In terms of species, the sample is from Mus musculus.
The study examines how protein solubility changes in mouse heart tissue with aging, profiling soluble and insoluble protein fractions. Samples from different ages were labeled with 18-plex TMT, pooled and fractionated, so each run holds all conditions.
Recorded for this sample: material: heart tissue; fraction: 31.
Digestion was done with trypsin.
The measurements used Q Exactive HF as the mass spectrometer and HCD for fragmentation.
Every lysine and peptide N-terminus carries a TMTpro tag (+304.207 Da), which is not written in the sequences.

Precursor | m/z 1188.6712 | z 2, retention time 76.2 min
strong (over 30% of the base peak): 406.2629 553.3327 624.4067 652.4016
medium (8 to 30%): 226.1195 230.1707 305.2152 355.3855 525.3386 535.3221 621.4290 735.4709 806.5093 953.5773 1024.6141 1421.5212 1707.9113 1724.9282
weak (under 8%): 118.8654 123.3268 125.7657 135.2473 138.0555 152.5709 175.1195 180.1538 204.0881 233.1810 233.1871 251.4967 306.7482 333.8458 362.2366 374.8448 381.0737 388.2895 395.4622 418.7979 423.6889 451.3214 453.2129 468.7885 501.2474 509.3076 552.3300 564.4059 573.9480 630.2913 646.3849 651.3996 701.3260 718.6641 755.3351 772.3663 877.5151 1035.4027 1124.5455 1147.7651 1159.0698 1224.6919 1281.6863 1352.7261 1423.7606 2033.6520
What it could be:
1. TFVPQFQEAAFANGKL [99%]
Modified residues: only the fixed ones; Monoisotopic mass: 2375.3135 Da; Mass error: +6.1 ppm; Matched intensity: 74%; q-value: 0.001; Protein match: BRISC and BRCA1-A complex member 2 (Babam2, Q8K3W0); Location: 368-383; Organism: Mus musculus; Precursor neutral mass: 2375.328 Da; Residues whose order the peaks leave open: P4-Q5, F6-Q7, K15-L16
Assignments:
- int(PQ), 226.1195
- tag ion, 305.2152
- b1, 406.2629
- int(PQFQ), 501.2474
- a2, 525.3386
- b2-18, 535.3221
- b2, 553.3327
- y2, 564.4059
- y3, 621.4290
- a3, 624.4067
- int(PQFQE), 630.2913
- b3, 652.4016
- int(PQFQEA), 701.3260
- y4, 735.4709
- y5, 806.5093
- b5, 877.5151
- y6, 953.5773
- y7, 1024.6141
- y9, 1224.6919
- b8, 1281.6863
- b9, 1352.7261
- b10, 1423.7606
- y13-17, 1707.9113
- y13, 1724.9282